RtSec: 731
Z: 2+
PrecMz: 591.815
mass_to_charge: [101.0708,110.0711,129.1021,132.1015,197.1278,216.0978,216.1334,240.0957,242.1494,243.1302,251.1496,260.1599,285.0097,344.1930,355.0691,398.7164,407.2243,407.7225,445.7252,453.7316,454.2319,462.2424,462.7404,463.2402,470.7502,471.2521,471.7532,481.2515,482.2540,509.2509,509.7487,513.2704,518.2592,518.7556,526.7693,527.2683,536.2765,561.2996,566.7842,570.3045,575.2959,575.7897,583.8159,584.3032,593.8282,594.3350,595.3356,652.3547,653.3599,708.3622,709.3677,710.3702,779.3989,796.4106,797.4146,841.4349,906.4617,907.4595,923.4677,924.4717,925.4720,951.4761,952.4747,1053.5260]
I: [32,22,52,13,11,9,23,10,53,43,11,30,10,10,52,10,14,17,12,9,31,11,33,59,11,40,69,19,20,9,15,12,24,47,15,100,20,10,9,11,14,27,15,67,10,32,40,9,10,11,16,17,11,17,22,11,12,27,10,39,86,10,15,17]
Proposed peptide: SKQHLGGSQQL (firm)
Elemental formula: C49H83N17O17; Matched intensity: 23%; Backbone bonds with an ion: 6 of 10; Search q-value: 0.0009; Measured neutral mass: 1181.615 Da; Specificity: one end was not made by the enzyme
Identified fragments:
- b4-18, 463.24
- y2-18, 242.15
- y2-17, 243.13
- b5, 594.34
- imm. Q, 101.07
- y2, 260.16
- b2, 216.13
- imm. H, 110.07
- b4, 481.25
- y1, 132.10
- b9(2+), 462.24
- b9, 923.47
- b3, 344.19

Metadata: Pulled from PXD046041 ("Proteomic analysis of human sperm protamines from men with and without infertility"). The biological source of the sample is Homo sapiens. Experimental condition: material: sperm; extract: acid-extracted protamines, gel bands of protamine 1 and 2. Digestion was done with trypsin. Acquisition instrument: Orbitrap Fusion Lumos.